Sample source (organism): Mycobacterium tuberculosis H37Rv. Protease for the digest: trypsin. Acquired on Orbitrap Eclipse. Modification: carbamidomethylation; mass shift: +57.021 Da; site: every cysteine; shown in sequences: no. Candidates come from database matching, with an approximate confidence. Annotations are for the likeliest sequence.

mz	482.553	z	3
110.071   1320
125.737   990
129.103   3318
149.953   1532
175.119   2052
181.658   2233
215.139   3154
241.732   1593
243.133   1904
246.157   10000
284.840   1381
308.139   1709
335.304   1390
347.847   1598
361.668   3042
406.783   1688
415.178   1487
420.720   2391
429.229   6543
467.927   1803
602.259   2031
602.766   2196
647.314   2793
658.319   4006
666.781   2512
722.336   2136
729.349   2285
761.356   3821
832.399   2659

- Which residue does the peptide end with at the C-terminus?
  Arginine, R.

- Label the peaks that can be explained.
  y1	175.119
y2	246.157
y7	647.314
y8	761.356
y9	832.399
y12++	602.259
y13++	666.781
b2	243.133
a2	215.139
imm H	110.071
y12++ 13C	602.766

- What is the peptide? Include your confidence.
  IESM(+15.99)HANGGATDAR
ID confidence: near certain
Next best: none in contention